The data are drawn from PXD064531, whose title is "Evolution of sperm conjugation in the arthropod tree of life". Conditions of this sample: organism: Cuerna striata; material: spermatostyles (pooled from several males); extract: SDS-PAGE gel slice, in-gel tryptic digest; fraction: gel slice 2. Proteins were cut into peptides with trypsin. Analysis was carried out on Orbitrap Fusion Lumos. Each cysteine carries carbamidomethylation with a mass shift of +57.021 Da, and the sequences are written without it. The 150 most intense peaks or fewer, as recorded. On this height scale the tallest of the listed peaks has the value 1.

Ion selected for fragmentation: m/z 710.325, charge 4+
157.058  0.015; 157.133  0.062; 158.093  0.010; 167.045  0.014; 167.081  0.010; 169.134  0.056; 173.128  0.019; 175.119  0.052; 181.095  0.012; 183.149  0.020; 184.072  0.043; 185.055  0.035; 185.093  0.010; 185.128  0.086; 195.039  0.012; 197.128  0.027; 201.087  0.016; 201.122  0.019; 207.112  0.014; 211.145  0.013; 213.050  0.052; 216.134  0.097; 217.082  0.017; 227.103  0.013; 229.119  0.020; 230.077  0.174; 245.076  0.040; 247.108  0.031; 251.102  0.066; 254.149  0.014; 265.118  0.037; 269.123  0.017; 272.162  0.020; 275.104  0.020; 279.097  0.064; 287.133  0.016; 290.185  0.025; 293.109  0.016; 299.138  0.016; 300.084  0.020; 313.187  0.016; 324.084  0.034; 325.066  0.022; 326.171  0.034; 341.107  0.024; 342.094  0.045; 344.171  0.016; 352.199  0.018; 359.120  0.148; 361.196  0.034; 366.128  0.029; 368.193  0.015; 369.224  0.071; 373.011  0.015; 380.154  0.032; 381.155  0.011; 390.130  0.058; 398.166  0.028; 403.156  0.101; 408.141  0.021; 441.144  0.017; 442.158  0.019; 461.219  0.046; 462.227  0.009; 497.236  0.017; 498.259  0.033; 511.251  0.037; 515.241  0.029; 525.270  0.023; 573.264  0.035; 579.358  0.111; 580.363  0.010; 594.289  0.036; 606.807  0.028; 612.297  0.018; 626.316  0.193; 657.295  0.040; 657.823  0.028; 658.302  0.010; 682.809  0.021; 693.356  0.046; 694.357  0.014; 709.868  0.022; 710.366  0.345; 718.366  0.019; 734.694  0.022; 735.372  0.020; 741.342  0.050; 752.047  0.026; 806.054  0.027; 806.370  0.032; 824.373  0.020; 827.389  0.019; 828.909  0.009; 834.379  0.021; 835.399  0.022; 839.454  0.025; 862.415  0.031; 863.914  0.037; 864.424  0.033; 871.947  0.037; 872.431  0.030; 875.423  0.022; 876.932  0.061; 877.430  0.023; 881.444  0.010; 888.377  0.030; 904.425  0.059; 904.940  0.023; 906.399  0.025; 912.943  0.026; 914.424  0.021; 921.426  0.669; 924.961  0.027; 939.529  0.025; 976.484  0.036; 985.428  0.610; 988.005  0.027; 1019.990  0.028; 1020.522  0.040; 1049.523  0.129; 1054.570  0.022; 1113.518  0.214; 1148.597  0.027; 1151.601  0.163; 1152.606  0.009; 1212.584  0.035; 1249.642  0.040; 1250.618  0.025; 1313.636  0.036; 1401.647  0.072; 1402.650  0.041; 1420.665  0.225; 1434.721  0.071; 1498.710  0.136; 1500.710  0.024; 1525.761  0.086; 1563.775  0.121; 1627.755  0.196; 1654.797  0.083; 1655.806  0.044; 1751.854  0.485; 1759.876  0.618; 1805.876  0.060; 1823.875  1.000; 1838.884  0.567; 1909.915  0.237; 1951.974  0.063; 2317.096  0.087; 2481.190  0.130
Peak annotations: 158.093 [y1-NH3] | 175.119 [y1] | 213.050 [b2-NH3] | 230.077 [b2] | 269.123 [GQT-H2O internal] | 287.133 [GQT internal] | 313.187 [SKP internal] | 326.171 [PVE internal] | 341.107 [b3-H2O] | 342.094 [b3-NH3] | 344.171 [y2-NH3] | 359.120 [b3] | 361.196 [y2] | 366.128 [DYS internal] | 390.130 [DEY-H2O internal] | 408.141 [DEY internal] | 442.158 [YDY internal] | 498.259 [y3] | 511.251 [PVEGQ internal] | 606.807 [y9²⁺] | 612.297 [PVEGQT internal] | 626.316 [y4] | 734.694 [y18³⁺] | 741.342 [y5] | 824.373 [y6-CH4SO] | 827.389 [y20³⁺] | 863.914 [y14²⁺] | 888.377 [y6] | 921.426 [y7-CH4SO] | 976.484 [y16²⁺] | 985.428 [y7] | 988.005 [y17-CH4SO²⁺] | 1019.990 [y17²⁺] | 1049.523 [y8-CH4SO] | 1113.518 [y8] | 1148.597 [y9-CH4SO] | 1212.584 [y9] | 1249.642 [y10-CH4SO] | 1313.636 [y10] | 1434.721 [y12-CH4SO] | 1498.710 [y12] | 1627.755 [y13] | 1759.876 [y15-CH4SO] | 1805.876 [y15-H2O] | 1823.875 [y15] | 1951.974 [y16] | 2317.096 [y19]
Interpretation: NDEYDYSKPVEGQTVKPM(+15.99)DQHWR (high, 99%)
PTMs: oxidation on M18
Calculated mass: 2837.2715 Da
Matched intensity: 50%
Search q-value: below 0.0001
Source protein: succinate dehydrogenase (g.20517, A0A1B6EZ12)